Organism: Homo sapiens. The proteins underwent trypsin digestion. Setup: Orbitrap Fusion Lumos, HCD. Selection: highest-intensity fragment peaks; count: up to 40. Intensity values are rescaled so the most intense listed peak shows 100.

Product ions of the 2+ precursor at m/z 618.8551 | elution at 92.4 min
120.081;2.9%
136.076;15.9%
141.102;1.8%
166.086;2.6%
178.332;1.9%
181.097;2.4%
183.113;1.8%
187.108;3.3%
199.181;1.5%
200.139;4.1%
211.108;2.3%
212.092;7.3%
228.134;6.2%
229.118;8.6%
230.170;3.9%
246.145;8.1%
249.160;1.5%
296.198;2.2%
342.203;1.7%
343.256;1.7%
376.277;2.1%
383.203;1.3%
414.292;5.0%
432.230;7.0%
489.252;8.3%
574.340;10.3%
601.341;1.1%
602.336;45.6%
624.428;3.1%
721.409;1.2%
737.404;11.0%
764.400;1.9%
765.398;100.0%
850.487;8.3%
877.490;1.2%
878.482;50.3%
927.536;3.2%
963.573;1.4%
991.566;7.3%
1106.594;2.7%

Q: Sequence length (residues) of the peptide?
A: 9 amino acid residues.

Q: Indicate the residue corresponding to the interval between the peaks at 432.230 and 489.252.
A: Subtraction gives 57.022, which matches the residue mass of glycine (G) (57.021).

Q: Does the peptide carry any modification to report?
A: Yep: a TMT 6/10/11-plex tag on the N-terminus.

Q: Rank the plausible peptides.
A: (+229.16)-SDGIYIINL
How sure: confident

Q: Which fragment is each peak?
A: 136.08 (immonium Y), 228.13 (y2-H2O), 229.12 (y2-NH3), 230.17 (tag ion), 246.15 (y2), 342.20 (y3-NH3), 432.23 (b2), 489.25 (b3), 574.34 (a4), 602.34 (b4), 737.40 (a5), 765.40 (b5), 850.49 (a6), 878.48 (b6), 963.57 (a7), 991.57 (b7)

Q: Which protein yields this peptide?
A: Small ribosomal subunit protein uS2B (RPSA2, A0A8I5KQE6), residues 43 to 51; it is shared, with other genes numbering 1.

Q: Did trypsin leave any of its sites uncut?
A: No missed cleavages.

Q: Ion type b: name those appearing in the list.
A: b2, b3, b4, b5, b6 and b7.

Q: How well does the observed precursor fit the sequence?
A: Error in ppm: -0.6 (calculated m/z 618.8555).